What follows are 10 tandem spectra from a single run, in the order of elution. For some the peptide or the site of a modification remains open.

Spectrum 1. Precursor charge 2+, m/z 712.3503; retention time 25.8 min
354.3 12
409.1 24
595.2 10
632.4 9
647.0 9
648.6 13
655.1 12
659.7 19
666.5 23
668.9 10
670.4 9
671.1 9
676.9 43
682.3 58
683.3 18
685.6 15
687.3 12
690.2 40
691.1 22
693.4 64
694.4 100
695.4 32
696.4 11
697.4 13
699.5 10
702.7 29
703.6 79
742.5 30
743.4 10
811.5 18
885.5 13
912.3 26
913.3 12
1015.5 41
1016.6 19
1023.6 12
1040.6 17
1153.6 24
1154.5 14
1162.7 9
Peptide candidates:
1. (+57.02)-GRLQTESGEFSR	0.80
2. anything else	0.20
Annotated peaks: 409.1 y3, 595.2 y5, 682.3 y6, 683.3 y6 13C, 703.6 parent-H2O²⁺, 742.5 b6, 743.4 b6 13C, 811.5 y7 or b7-H2O, 912.3 y8, 913.3 y8 13C, 1015.5 b9, 1016.6 b9 13C, 1040.6 y9, 1153.6 y10, 1154.5 y10 13C, 1162.7 b10

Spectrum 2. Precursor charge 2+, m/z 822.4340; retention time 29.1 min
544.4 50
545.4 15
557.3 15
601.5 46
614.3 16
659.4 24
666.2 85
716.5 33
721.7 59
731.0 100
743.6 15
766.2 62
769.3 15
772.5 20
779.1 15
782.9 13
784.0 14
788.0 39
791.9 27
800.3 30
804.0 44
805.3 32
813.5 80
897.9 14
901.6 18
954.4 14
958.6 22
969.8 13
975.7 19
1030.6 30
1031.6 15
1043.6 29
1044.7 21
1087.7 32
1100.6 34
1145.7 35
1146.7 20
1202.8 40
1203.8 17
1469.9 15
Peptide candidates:
1. IAEK(+57.02)DEEIDQLKR	0.35
2. IAEKD(+57.02)EEIDQLKR	0.20
3. IAEKDE(+57.02)EIDQLKR	0.10
4. IAEKDEE(+57.02)IDQLKR	0.05
5. anything else	0.30
Same sequence; the site is what is uncertain.
Annotated peaks, taking the likeliest candidate: 544.4 y4, 545.4 y4 13C, 614.3 b5, 659.4 y5, 666.2 y10²⁺, 766.2 y12²⁺, 772.5 y6, 813.5 parent-H2O²⁺, 901.6 y7, 1030.6 y8, 1031.6 y8 13C, 1100.6 b9, 1145.7 y9, 1146.7 y9 13C, 1469.9 b12

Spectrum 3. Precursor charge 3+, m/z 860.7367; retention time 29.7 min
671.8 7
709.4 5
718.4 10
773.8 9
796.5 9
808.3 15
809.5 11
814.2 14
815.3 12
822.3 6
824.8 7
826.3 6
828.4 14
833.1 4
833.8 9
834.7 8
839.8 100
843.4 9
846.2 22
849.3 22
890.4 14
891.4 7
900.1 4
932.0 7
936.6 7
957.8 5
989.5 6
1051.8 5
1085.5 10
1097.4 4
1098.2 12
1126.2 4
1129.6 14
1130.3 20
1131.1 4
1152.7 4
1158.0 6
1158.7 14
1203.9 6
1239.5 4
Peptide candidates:
1. (+57.02)-HQGVMVGM(+15.99)GQKDSYVGDEAQSKR	0.35
2. H(+57.02)QGVMVGM(+15.99)GQKDSYVGDEAQSKR	0.25
3. HQGVM(+57.02)VGM(+15.99)GQKDSYVGDEAQSKR	0.10
4. anything else	0.30
Same sequence; the site is what is uncertain.
Annotated peaks, taking the likeliest candidate: 709.4 b6, 718.4 y6, 796.5 b14²⁺, 846.2 b15²⁺, 890.4 y8, 891.4 y8 13C, 932.0 b17²⁺, 936.6 y17²⁺, 989.5 y9, 1051.8 y19²⁺, 1129.6 y21²⁺, 1152.7 y10, 1239.5 y11

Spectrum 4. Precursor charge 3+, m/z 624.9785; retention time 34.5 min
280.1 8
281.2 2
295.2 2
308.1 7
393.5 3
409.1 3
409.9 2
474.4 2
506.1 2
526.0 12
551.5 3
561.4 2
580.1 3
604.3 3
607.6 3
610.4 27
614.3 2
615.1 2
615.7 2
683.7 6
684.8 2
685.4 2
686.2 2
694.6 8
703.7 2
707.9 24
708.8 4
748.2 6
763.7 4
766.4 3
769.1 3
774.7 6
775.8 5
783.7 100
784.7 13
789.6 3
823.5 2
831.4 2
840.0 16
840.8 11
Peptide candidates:
1. H(+57.02)IAEEADRKYEEVAR	0.50
2. (+57.02)-HIAEEADRKYEEVAR	0.35
Same sequence; the site is what is uncertain.
Annotated peaks, taking the likeliest candidate: 280.1 a2, 308.1 b2, 474.4 y4, 526.0 y8²⁺, 766.4 y6, 783.7 y13²⁺, 840.0 y14²⁺, 840.8 b14-H2O²⁺

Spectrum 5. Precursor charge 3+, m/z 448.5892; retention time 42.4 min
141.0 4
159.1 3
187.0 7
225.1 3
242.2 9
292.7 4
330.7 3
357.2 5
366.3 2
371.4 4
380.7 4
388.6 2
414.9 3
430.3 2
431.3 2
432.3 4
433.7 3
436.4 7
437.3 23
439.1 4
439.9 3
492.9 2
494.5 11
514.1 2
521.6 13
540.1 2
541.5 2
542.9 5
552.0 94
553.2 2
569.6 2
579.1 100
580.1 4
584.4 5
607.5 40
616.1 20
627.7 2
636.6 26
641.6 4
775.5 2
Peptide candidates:
1. LQDLVDK(+57.02)LQSK	0.50
2. LQDLVDKLQSK(+57.02)	0.15
3. LQDLVD(+57.02)KLQSK	0.05
4. anything else	0.30
Same sequence; the site is what is uncertain.
Annotated peaks, taking the likeliest candidate: 225.1 b2-NH3, 242.2 b2, 330.7 y5²⁺, 357.2 b3, 494.5 y8²⁺, 552.0 y9²⁺, 616.1 y10²⁺, 775.5 y6

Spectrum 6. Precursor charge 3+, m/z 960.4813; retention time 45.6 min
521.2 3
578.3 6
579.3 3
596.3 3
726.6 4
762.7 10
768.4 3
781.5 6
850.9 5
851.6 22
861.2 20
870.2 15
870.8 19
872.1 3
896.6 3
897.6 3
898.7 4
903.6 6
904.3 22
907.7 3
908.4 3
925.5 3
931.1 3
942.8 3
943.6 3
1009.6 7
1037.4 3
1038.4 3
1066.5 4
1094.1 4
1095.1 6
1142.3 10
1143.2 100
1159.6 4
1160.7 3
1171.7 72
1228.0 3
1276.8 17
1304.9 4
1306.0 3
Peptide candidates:
1. GLTGPIGPP(+15.99)GPAGAPGDKGEAGPSGPP(+15.99)GPTGAR	0.35
2. anything else	0.65
Annotated peaks: 596.3 b7, 726.6 y16²⁺, 768.4 y8, 861.2 y19²⁺, 870.2 y30³⁺, 896.6 y20²⁺, 904.3 y31³⁺, 907.7 b21²⁺, 1009.6 y11, 1066.5 y12, 1094.1 y25²⁺, 1142.3 y26²⁺, 1159.6 b14, 1160.7 b14 13C, 1304.9 y30²⁺

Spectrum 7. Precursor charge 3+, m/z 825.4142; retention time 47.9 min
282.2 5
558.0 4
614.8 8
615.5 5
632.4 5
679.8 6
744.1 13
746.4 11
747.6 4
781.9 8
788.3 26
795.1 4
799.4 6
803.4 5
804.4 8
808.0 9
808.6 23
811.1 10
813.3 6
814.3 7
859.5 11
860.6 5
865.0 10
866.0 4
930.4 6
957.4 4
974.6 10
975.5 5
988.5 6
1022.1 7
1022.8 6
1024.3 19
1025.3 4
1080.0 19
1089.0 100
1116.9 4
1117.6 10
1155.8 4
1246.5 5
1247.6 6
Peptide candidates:
1. (+57.02)-IKEVTERAEDEEEINAELTAK	0.35
2. IK(+57.02)EVTERAEDEEEINAELTAK	0.30
3. IKE(+57.02)VTERAEDEEEINAELTAK	0.05
4. anything else	0.30
Same sequence; the site is what is uncertain.
Annotated peaks, taking the likeliest candidate: 282.2 b2-NH3, 614.8 b10²⁺ or y11-H2O²⁺, 632.4 y6, 744.1 b12²⁺, 746.4 y7, 747.6 y7 13C, 799.4 b13-H2O²⁺, 808.6 b13²⁺, 859.5 y8 or y15²⁺, 865.0 b14²⁺, 957.4 b16²⁺, 974.6 y17²⁺, 988.5 y9, 1022.1 b17²⁺, 1024.3 y18²⁺, 1089.0 y19²⁺, 1117.6 y10, 1155.8 b20-H2O²⁺, 1246.5 y11

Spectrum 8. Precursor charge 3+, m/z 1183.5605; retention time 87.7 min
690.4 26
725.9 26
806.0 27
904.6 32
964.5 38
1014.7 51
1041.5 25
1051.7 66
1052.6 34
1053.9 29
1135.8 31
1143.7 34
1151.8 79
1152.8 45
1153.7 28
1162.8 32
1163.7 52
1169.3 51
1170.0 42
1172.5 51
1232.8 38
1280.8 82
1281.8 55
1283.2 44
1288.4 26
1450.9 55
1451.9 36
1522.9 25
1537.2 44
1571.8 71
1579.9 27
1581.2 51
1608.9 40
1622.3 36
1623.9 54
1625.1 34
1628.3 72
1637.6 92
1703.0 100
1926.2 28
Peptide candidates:
1. FRC(+57.02)PETLFQPSFIGMESAGIHETTYNSIM(+57.02)K	0.15
2. FRC(+57.02)PETLFQPSFIGMESAGIHE(+57.02)TTYNSIMK	0.10
3. anything else	0.75
Same sequence; the site is what is uncertain.
Annotated peaks, taking the likeliest candidate: 690.4 b5, 725.9 y12²⁺, 904.6 b7, 1014.7 y8 or b17²⁺, 1051.7 b8, 1052.6 b8 13C, 1143.7 y9, 1280.8 y10, 1281.8 y10 13C, 1450.9 y12, 1451.9 y12 13C, 1608.9 y14, 1926.2 y17

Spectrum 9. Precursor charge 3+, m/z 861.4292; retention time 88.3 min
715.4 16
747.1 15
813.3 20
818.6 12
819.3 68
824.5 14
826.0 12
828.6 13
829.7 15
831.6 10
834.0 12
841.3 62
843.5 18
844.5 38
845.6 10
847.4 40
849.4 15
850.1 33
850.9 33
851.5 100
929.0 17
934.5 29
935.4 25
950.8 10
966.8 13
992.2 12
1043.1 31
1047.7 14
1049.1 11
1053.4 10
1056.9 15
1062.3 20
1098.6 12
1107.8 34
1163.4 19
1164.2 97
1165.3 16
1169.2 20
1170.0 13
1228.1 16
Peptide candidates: unidentified

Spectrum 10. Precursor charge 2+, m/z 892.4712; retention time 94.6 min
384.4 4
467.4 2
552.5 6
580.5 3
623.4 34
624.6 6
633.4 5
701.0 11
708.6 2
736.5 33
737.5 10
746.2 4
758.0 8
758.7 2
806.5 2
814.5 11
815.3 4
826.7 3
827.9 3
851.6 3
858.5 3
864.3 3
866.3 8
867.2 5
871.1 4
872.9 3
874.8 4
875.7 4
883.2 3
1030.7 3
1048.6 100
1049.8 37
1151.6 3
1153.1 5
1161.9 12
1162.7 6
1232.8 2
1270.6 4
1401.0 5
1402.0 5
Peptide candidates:
1. (+43.01)-ILNPAAIPEGQFIDSR	0.40
2. anything else	0.60
Annotated peaks: 384.4 b3, 552.5 b5, 623.4 b6, 701.0 y13²⁺, 708.6 a7, 736.5 b7, 737.5 b7 13C, 758.0 y14²⁺, 814.5 y15²⁺, 1030.7 y9-H2O, 1048.6 y9, 1049.8 y9 13C, 1161.9 y10, 1162.7 y10 13C, 1232.8 y11, 1401.0 y13, 1402.0 y13 13C

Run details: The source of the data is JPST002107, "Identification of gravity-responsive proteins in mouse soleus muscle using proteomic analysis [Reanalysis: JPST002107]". Organism(s): Mus musculus. Proteomic study of mouse soleus muscle under altered gravity (spaceflight, hypergravity and hindlimb unloading) to find gravity-responsive proteins linked to muscle and bone loss. Muscles from male C57BL/6J mice were analysed against matched controls, and soluble and insoluble protein fractions appear to have been measured separately. The peptides come from proteins digested with trypsin. Spectrometer: LTQ Orbitrap Elite. Fragment m/z values are accurate only to about 0.5.